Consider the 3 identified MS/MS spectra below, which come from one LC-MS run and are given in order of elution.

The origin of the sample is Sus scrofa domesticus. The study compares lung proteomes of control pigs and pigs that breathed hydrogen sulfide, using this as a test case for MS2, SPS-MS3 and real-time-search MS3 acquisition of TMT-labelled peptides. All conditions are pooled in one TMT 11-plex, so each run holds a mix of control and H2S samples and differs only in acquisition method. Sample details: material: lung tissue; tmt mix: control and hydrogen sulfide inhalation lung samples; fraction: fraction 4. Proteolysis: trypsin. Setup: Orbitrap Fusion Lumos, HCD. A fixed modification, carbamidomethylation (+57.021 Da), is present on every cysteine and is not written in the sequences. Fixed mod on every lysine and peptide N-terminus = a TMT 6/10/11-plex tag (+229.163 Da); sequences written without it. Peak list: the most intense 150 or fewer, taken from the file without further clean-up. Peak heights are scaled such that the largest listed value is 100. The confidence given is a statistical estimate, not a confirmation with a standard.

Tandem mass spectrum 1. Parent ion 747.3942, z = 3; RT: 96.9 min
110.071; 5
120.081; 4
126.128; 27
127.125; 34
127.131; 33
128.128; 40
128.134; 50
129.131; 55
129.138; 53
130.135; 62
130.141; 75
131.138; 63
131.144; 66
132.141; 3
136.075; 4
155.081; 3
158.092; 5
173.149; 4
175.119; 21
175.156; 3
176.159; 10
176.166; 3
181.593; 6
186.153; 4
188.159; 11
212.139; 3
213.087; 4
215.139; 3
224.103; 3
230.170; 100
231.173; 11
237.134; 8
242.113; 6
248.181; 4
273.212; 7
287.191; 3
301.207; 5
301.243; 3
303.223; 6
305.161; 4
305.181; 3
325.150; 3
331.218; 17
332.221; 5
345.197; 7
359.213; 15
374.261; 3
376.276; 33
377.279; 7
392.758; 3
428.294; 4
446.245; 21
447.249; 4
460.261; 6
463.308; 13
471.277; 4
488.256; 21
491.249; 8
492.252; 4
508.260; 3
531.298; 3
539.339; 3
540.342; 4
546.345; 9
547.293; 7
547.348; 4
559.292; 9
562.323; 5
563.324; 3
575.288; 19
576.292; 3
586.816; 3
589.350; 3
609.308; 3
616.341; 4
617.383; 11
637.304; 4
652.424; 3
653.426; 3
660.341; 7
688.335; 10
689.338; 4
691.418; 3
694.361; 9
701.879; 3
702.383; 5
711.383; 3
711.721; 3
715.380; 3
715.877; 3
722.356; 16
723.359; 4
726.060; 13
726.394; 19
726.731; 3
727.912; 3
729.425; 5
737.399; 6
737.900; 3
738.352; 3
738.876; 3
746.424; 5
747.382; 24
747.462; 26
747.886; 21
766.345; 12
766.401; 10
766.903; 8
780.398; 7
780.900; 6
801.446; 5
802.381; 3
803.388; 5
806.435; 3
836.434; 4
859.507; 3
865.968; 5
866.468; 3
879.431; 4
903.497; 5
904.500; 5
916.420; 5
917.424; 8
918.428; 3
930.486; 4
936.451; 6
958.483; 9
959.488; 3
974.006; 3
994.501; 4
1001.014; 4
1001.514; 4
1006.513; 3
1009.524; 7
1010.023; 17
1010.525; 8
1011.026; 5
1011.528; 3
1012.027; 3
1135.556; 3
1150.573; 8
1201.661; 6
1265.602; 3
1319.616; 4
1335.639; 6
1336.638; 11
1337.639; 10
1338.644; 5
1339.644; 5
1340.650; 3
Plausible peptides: {"TDEFPRPGSTLEAM(ox)SK": "99%"}
Precursor mass error: +2.1 ppm; Stretches of unproven order: P7-E12, A13-M14
Ion assignments: imm. F at 120.081; reporter at 126.128; reporter at 127.125; reporter at 127.131; reporter at 128.128; reporter at 128.134; reporter at 129.131; reporter at 129.138; reporter at 130.135; reporter at 130.141; reporter at 131.138; reporter at 131.144; reporter M+1 at 132.141; internal PGS-H2O at 224.103; intact tag at 230.170; intact tag M+1 at 231.173; internal PGS at 242.113; a1 at 303.223; b1 at 331.218; b1 M+1 at 332.221; y1 at 376.276; y1 M+1 at 377.279; b2 at 446.245; b2 M+1 at 447.249; y2 at 463.308; b6++ at 488.256; y3-CH4SO at 546.345; a3 at 547.293; y3-CH4SO M+1 at 547.348; b3 at 575.288; b3 M+1 at 576.292; y4-CH4SO at 617.383; a4 at 694.361; y11-H2O++ at 702.383; y11++ at 711.383; b4 at 722.356; b4 M+1 at 723.359; p-CH4SO+++ at 726.060; p-CH4SO+++ M+1 at 726.394; p-CH4SO+++ M+2 at 726.731; y5-CH4SO at 746.424; b12++ at 780.398; b12++ M+1 at 780.900; y6-CH4SO at 859.507; b6-NH3 at 958.483; b6-NH3 M+1 at 959.488; y10-CH4SO at 1201.661

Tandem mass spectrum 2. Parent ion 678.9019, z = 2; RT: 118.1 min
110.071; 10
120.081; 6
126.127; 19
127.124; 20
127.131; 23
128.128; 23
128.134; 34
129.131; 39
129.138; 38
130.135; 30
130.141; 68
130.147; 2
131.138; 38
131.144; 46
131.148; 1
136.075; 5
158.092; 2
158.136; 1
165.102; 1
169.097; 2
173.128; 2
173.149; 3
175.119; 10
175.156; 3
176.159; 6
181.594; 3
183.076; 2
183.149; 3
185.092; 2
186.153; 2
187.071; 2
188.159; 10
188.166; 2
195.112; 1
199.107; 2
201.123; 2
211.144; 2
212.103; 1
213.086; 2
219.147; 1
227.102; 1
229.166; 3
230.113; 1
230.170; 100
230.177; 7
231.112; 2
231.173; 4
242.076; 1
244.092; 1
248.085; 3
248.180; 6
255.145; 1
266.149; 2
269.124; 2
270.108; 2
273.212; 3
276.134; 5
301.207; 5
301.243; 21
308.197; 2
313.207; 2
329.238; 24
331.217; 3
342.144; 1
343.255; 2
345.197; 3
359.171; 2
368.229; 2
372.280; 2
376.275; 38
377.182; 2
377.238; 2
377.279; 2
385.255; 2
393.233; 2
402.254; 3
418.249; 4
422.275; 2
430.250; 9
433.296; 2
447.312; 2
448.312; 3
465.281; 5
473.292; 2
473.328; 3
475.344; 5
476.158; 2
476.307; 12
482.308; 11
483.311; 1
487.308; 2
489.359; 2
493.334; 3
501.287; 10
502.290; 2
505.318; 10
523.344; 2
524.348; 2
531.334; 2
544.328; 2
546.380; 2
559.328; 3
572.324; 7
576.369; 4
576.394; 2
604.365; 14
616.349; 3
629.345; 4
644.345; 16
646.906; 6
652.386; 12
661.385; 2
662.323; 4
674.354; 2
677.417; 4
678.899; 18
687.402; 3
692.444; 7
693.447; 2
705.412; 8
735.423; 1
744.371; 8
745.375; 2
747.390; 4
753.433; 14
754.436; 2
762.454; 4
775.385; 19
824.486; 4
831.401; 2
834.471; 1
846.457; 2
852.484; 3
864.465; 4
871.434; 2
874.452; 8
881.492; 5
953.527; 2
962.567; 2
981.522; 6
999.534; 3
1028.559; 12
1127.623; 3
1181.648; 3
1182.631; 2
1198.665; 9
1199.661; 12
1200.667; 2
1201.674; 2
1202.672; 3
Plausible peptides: {"VFQTFEK": "99%"}
Precursor mass error: +2.8 ppm; Stretches of unproven order: none
Ion assignments: imm. F at 120.081; reporter at 126.127; reporter at 127.124; reporter at 127.131; reporter at 128.128; reporter at 128.134; reporter at 129.131; reporter at 129.138; reporter at 130.135; reporter at 130.141; reporter at 130.147; reporter at 131.138; reporter at 131.144; reporter at 131.148; intact tag at 230.170; intact tag M+1 at 231.173; a1 at 301.243; b1 at 329.238; internal FQT-H2O at 359.171; y1 at 376.275; internal FQT at 377.182; y1 M+1 at 377.279; a2 at 448.312; b2 at 476.307; y2-H2O at 487.308; y2 at 505.318; a3 at 576.369; b3 at 604.365; y3 at 652.386; a4 at 677.417; p++ at 678.899; b4-H2O at 687.402; b4 at 705.412; y4-H2O at 735.423; y4 at 753.433; y4 M+1 at 754.436; a5 at 824.486; b5-H2O at 834.471; b5 at 852.484; y5-NH3 at 864.465; y5 at 881.492; a6 at 953.527; b6 at 981.522; y6 at 1028.559

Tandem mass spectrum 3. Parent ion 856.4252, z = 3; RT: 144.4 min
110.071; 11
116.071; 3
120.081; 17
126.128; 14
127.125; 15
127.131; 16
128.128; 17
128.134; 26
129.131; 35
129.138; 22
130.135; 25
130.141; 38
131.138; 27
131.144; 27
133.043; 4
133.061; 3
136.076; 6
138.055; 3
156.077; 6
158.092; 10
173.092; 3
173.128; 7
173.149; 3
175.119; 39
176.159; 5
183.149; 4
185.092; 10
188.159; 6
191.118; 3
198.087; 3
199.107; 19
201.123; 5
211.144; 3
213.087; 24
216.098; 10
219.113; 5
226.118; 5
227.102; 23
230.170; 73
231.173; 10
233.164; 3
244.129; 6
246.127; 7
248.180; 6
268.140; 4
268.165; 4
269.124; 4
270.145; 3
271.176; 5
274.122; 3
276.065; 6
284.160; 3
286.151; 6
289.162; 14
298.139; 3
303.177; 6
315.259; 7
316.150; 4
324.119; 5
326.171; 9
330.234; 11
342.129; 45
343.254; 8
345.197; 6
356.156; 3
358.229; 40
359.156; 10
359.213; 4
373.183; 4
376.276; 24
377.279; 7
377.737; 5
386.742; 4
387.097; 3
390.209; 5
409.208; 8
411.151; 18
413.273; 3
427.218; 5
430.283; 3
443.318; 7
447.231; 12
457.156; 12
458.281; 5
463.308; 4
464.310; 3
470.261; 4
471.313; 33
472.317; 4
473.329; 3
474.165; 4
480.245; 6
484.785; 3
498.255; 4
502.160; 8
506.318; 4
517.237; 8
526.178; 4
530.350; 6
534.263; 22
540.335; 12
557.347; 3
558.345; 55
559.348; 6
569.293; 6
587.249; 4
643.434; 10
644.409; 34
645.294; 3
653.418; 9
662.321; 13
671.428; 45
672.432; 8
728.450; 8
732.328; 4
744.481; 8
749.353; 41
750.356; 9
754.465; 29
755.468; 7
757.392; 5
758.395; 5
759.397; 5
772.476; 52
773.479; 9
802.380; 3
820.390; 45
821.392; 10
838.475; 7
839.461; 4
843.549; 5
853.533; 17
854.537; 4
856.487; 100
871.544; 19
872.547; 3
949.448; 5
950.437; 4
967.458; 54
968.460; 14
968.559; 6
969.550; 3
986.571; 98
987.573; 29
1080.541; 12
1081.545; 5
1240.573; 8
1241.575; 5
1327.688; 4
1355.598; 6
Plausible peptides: {"QLSLTVDPEDCLFASQSGSQR": "99%"}
Precursor mass error: +0.1 ppm; Stretches of unproven order: P8-E9
Ion assignments: imm. F at 120.081; reporter at 126.128; reporter at 127.125; reporter at 127.131; reporter at 128.128; reporter at 128.134; reporter at 129.131; reporter at 129.138; reporter at 130.135; reporter at 130.141; reporter at 131.138; reporter at 131.144; imm. C(cam) at 133.043; y1-NH3 at 158.092; internal LS-CO at 173.128; y1 at 175.119; internal DP-CO at 185.092; internal FA-CO at 191.118; internal SQ-H2O at 198.087; internal PE-CO at 199.107; internal LS at 201.123; internal DP at 213.087; internal SQ at 216.098; internal FA at 219.113; internal PE at 227.102; intact tag at 230.170; intact tag M+1 at 231.173; internal CL-CO at 246.127; internal CL at 274.122; internal DC at 276.065; y2-NH3 at 286.151; internal TVD-H2O at 298.139; y2 at 303.177; internal TVD at 316.150; internal DPE-H2O at 324.119; a1 at 330.234; internal DPE at 342.129; b1 at 358.229; y3-NH3 at 373.183; y3 at 390.209; a2 at 443.318; y4 at 447.231; internal DPED at 457.156; b2 at 471.313; b2 M+1 at 472.317; internal PEDC at 502.160; y5-NH3 at 517.237; a3 at 530.350; y5 at 534.263; b3-H2O at 540.335; b3 at 558.345; b3 M+1 at 559.348; a4 at 643.434; y6-NH3 at 645.294; b4-H2O at 653.418; y6 at 662.321; b4 at 671.428; b4 M+1 at 672.432; y7-NH3 at 732.328; a5 at 744.481; y7 at 749.353; y7 M+1 at 750.356; b5-H2O at 754.465; b5-H2O M+1 at 755.468; b5 at 772.476; b5 M+1 at 773.479; y8-H2O at 802.380; y8 at 820.390; y8 M+1 at 821.392; a6 at 843.549; b6-H2O at 853.533; b6-H2O M+1 at 854.537; b6 at 871.544; b6 M+1 at 872.547; y9-H2O at 949.448; y9-NH3 at 950.437; y9 at 967.458; y9 M+1 at 968.460; b7-H2O at 968.559; b7-NH3 at 969.550; b7 at 986.571; b7 M+1 at 987.573; y10 at 1080.541; y10 M+1 at 1081.545; y11 at 1240.573; y11 M+1 at 1241.575; b10 at 1327.688; y12 at 1355.598